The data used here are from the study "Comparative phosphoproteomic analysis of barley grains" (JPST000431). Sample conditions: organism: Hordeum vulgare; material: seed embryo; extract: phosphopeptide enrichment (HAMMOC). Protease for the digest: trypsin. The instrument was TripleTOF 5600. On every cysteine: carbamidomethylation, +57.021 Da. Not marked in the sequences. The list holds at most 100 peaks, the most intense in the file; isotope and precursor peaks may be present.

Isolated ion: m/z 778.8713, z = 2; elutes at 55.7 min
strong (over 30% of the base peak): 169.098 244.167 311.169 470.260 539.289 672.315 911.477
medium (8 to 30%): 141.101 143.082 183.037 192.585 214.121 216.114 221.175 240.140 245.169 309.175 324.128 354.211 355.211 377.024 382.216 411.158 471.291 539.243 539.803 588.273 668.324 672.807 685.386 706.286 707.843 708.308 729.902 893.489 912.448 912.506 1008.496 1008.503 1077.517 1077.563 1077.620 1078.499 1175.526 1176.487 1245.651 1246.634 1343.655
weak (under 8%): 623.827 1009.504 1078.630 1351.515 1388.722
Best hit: AAAPAPS[+79.9663]PESKPEPK
Reliability: 0.99
Calculated monoisotopic mass: 1555.7283 Da; Intensity explained: 60%; Backbone bonds with an ion: 9 of 14; Specificity: one end was not made by the enzyme
Assigned peaks:
int. AP-CO: 141.101
b2: 143.082
int. AP: 169.098
b3: 214.121
y2: 244.167
y2 13C: 245.169
b4: 311.169
b5: 382.216
y4: 470.260
y10-H3PO4++: 539.289
y10++: 588.273
int. PESKPE: 668.324
y12++: 672.315
y6: 685.386
int. PS[+79.9663]PESK: 706.286
y13++: 707.843
y8-H2O: 893.489
y8: 911.477
y10-H3PO4: 1077.563
y9: 1078.499
y10: 1175.526
y12-H3PO4: 1245.651
y12: 1343.655